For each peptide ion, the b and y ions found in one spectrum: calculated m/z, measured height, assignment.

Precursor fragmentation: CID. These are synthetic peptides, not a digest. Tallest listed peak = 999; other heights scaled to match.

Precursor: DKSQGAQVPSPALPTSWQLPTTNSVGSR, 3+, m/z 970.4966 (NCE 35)
319.172 : 20 y3
459.220 : 20 b4
505.273 : 30 y5
516.241 : 40 b5
580.307 : 10 y11++
587.278 : 10 b6
619.316 : 40 y6
640.336 : 50 b13++
673.347 : 30 y12++
715.337 : 60 b7
716.863 : 20 y13++
720.363 : 30 y7
782.902 : 20 b16++
814.405 : 420 b8
815.913 : 390 y15++
821.411 : 30 y8
872.455 : 100 y16++
875.942 : 70 b17++
911.458 : 20 b9
918.464 : 999 y9
939.971 : 250 b18++
956.500 : 110 y18++
996.513 : 430 b19++
998.490 : 80 b10
1000.016 : 40 y19++
1031.548 : 280 y10
1048.542 : 799 y20++
1095.543 : 30 b11
1098.076 : 90 y21++
1146.087 : 10 b22++
1159.607 : 110 y11
1166.580 : 60 b12
1203.108 : 40 b23++
1226.135 : 20 y24++
1246.624 : 20 b24++
1279.664 : 240 b13
1296.159 : 60 b25++
1324.669 : 10 b26++
1333.680 : 20 y26++
1345.686 : 40 y12
1368.185 : 10 b27++
1432.718 : 10 y13
1477.765 : 10 b15
1564.797 : 10 b16
1630.818 : 80 y15

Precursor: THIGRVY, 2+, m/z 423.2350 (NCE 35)
182.081 : 50 y1
239.114 : 629 b2
281.150 : 10 y2
283.164 : 30 b5++
332.698 : 110 b6++
352.198 : 280 b3
372.711 : 300 y6++
409.219 : 10 b4
437.251 : 10 y3
494.272 : 440 y4
565.320 : 10 b5
607.356 : 999 y5
664.389 : 60 b6

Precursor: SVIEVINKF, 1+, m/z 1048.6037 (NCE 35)
294.181 : 10 y2
300.192 : 10 b3
408.224 : 288 y3
429.234 : 453 b4
521.308 : 360 y4
528.303 : 999 b5
620.377 : 216 y5
641.387 : 515 b6
749.419 : 155 y6
755.430 : 196 b7
862.503 : 185 y7
883.525 : 309 b8

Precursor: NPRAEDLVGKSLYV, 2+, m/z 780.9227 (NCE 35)
281.150 : 40 y2
368.204 : 30 b3
439.241 : 10 b4
481.266 : 10 y4
540.793 : 50 b10++
568.284 : 110 b5
584.309 : 110 b11++
597.324 : 10 y11++
609.361 : 50 y5
640.852 : 130 b12++
666.382 : 270 y6
675.375 : 70 y12++
683.311 : 410 b6
722.383 : 240 b13++
723.901 : 60 y13++
765.451 : 50 y7
796.395 : 220 b7
878.535 : 240 y8
895.463 : 999 b8
952.485 : 210 b9
993.562 : 40 y9
1080.580 : 250 b10
1167.612 : 20 b11
1193.641 : 20 y11
1280.696 : 20 b12

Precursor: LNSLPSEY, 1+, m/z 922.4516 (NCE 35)
311.124 : 20 y2
398.156 : 10 y3
428.250 : 20 b4
495.209 : 999 y4
608.293 : 50 y5
612.335 : 10 b6
695.325 : 40 y6
741.378 : 480 b7

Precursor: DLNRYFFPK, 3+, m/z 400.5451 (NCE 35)
229.118 : 70 b2
244.166 : 20 y2
250.135 : 10 b4++
269.655 : 10 y4++
331.666 : 30 b5++
391.234 : 210 y3
429.237 : 30 y6++
486.259 : 999 y7++
499.262 : 20 b4
538.302 : 70 y4
662.326 : 10 b5
701.366 : 10 y5